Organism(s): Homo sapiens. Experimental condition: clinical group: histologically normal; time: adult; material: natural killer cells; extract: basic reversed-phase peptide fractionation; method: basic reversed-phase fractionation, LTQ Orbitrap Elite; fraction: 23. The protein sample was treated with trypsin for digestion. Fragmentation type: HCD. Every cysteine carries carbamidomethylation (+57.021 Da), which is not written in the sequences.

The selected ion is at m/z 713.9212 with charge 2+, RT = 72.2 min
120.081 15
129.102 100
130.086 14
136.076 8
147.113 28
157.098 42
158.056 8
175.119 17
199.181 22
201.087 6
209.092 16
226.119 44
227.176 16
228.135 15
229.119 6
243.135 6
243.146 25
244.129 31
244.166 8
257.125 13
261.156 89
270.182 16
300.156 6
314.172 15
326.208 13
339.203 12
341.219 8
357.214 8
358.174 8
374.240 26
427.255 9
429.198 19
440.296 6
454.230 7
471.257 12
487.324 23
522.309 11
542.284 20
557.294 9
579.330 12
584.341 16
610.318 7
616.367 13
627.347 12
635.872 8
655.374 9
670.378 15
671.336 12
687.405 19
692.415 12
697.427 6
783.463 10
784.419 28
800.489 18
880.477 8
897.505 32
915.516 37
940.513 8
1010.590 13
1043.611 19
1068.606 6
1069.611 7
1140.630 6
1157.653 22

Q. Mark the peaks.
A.
- 147.113: y1 +K
- 261.156: y2 +N
- 374.240: y3 +I
- 487.324: y4 +L
- 616.367: y5 +E
- 687.405: y6 +A
- 800.489: y7 +L
- 915.516: y8 +D
- 1043.611: y9 +K
- 522.309: y9 2+
- 1157.653: y10 +N
- 579.330: y10 2+
- 635.872: y11 2+ +L
- 157.098: b1 +[+43.0058]-L
- 270.182: b2 +L
- 627.347: b5 +NKD
- 940.513: b8 +LAE
- 130.086: y1-NH3
- 243.146: y2-H2O
- 244.129: y2-NH3
- 357.214: y3-NH3
- 670.378: y6-NH3
- 783.463: y7-NH3
- 897.505: y8-H2O
- 1140.630: y10-NH3
- 610.318: b5-NH3
- 129.102: a1
- 199.181: int LI-CO
- 201.087: int AE
- 227.176: int LI
- 228.135: int LN
- 229.119: int DL
- 243.135: int EL
- 300.156: int DLA
- 314.172: int LAE
- 341.219: int LIN
- 358.174: int NKD
- 427.255: int LAEL
- 429.198: int DLAE
- 471.257: int LNKD

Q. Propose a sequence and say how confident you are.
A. [+43.0058]-LLNKDLAELINK
Conf.: 0.99

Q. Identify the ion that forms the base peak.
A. Ion a1 is the peak at m/z 129.102: the first residue (L), charge 1+, minus CO.

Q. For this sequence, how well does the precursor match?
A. Computed m/z 713.9168, giving +6.1 ppm error.

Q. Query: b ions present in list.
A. b1, b2, b5 and b8.

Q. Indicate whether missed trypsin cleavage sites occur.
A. The missed-cleavage count is 1, with no cut after K4.